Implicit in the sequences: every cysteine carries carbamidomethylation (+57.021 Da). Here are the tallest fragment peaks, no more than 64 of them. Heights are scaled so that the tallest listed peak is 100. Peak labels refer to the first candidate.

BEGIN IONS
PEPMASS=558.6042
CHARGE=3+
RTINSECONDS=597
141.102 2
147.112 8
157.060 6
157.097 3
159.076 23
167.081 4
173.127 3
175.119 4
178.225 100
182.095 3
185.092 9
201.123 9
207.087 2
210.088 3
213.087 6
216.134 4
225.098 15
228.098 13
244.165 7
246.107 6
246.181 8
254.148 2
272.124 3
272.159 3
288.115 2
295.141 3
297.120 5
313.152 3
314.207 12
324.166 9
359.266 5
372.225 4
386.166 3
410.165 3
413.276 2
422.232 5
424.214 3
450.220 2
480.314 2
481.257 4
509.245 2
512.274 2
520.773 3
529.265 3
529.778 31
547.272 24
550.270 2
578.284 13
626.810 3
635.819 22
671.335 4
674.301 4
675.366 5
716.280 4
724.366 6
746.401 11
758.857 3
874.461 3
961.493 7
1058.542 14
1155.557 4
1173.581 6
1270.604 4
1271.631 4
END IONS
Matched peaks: 147.112: y1 +K; 182.095: y3++ +SE; 450.220: y4 +S; 547.272: y5 +P; 675.366: y6 +K; 746.401: y7 +A; 874.461: y8 +Q; 961.493: y9 +S; 481.257: y9++; 1058.542: y10 +P; 529.778: y10++; 1173.581: y11 +S(fo); 1270.604: y12 +P; 635.819: y12++; 671.335: y13++ +A; 159.076: b2 +SA; 246.107: b3 +S; 529.265: y5-H2O; 520.773: y10-H2O++; 1155.557: y11-H2O; 578.284: y11-H2O++; 626.810: y12-H2O++; 228.098: b3-H2O; 386.166: b5-H2O; 157.097: int PS-CO; 167.081: int PS-H2O; 185.092: int PS; 213.087: int PS(fo); 272.124: int PSS; 295.141: int PSQ-H2O; 313.152: int PSQ
Match: SASSAPS(fo)PSQAKPSSEK
ID confidence: strong
PTMs: formylation on S7
Chemical formula: C68H112N20O29
Calculated mass: 1672.7904 Da
Matched intensity: 50%
Bonds covered: 14 of 16
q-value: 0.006
Observed mass: 1672.791 Da
Order not fixed by the main ion series: S1-A2, S15-E16

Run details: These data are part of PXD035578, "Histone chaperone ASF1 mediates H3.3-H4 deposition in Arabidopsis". The sample was sourced from Arabidopsis thaliana. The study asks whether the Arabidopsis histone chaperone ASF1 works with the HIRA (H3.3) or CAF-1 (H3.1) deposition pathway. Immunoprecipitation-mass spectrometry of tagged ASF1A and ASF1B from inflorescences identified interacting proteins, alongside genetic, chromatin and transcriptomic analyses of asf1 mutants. Sample conditions: strain: Col-0; method: IP-MS, 140 min gradient, Orbitrap. Cleavage enzyme: trypsin. Fragmentation was carried out by HCD.